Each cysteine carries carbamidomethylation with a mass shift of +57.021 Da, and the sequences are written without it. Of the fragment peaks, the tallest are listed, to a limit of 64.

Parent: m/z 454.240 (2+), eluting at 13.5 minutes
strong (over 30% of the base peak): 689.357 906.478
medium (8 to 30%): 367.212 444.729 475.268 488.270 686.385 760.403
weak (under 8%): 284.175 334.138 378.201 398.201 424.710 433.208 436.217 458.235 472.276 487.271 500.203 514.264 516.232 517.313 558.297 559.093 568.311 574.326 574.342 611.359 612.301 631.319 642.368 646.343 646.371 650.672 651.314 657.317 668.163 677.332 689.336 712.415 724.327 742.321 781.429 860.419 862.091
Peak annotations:
475.268: y4
574.326: y5
689.357: y6
760.403: y7
334.138: b3
433.208: b4
458.235: y4-NH3
Peptide call: FADVQATR
Match probability: 95%
Formula: C39H62N12O13; Calculated mass: 906.4559 Da; Intensity explained: 26%; Stretches of unproven order: Q5-R8

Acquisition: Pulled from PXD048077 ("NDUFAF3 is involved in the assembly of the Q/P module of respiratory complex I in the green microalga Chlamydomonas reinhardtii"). Sample from Chlamydomonas reinhardtii. Experimental condition: material: purified mitochondria; extract: immunoprecipitation eluate. The proteins were cleaved with trypsin. Spectra were acquired on Q Exactive.